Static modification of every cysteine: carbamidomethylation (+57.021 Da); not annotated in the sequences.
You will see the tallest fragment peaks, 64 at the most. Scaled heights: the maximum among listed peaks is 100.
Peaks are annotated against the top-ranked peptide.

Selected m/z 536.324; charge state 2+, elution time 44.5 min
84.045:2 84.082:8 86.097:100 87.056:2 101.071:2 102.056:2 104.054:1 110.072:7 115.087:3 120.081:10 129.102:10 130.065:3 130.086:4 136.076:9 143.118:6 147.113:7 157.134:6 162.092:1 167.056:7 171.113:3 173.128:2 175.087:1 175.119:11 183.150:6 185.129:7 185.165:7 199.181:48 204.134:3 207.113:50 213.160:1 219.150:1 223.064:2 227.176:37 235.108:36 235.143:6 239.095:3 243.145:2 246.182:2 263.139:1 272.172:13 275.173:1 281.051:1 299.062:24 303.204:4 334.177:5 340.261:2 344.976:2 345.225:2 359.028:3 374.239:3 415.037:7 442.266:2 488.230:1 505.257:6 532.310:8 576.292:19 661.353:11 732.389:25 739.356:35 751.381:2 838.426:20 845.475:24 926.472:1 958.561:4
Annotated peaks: E-18 immonium 84.045; K-17 immonium 84.082; L/I immonium 86.097; E immonium 102.056; y1-18 129.102; y1-17 130.086; y1 147.113; internal-IA-28 157.134; internal-IA 185.129; a2 199.181; b2 227.176; y2 246.182; y3 303.204; b3 340.261; y4 374.239; y6 532.310; y7 661.353; y8 732.389; y9 845.475; y10 958.561
ID: ILIAEGTAGVK
Estimated confidence: 99%
Mods: none; Theoretical neutral mass: 1070.6336 Da; Backbone bonds with an ion: 9 of 10; From protein: Acetyltransferase component of pyruvate dehydrogenase complex (Pden_3890, A1B8W2); Residues: 59-69; Residues the ladder does not order: G6-T7
Likely also present: SFVYACAVR [z=2] - y1 175.119; b2 235.108; b3 334.177; y3 345.225; y4 505.257; y5 576.292; y6 739.356; y7 838.426

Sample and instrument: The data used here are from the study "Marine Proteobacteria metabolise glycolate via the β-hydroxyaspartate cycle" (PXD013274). Sample species: Paracoccus denitrificans PD1222. For digestion, trypsin was used. MS instrument: Q Exactive.